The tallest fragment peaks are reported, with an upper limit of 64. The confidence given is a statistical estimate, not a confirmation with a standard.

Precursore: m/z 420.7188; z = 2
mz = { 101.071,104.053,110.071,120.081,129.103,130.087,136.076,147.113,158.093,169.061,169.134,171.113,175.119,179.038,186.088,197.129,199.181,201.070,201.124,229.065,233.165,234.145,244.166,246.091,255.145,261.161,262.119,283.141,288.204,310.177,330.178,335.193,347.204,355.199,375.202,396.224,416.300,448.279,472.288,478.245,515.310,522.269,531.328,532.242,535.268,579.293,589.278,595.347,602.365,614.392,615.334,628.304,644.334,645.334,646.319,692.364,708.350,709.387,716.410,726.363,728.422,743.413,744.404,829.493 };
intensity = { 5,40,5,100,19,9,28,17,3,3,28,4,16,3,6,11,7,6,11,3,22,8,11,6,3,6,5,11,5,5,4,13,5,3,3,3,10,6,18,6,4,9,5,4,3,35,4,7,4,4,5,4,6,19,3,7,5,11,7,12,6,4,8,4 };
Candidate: MNFLTSK
Est. probability: 99%
Molecular formula: C37H61N9O11S | Share of listed intensity explained: 39% | Source protein: ATP-dependent (S)-NAD(P)H-hydrate dehydratase (A0A8R1WHT8) | Taxon: Bombyx mori | Measured neutral mass: 839.423 Da
Interpreted peaks: 147.113 y1, 234.145 y2, 335.193 y3, 448.279 y4, 595.347 y5, 709.387 y6, 355.199 y6++, 246.091 b2, 129.103 y1-H2O, 130.087 y1-NH3, 692.364 y6-NH3, 229.065 b2-NH3, 589.278 b5-H2O, 375.202 internal-NFL, 104.053 immonium M, 120.081 immonium F
Looks chimeric with: FPGQLNADLRK, charge 3, m/z 420.24; its peaks: 416.300 y3, 531.328 y4, 602.365 y5, 716.410 y6, 829.493 y7

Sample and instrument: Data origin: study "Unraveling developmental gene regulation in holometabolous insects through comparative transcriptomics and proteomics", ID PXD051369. organism=Bombyx mori. Sample details: material: whole animal; time: pupa, day 3 post-pupation; stage: pupa. Digest: trypsin. Fragment spectra were generated by HCD and measured on Orbitrap Exploris 480.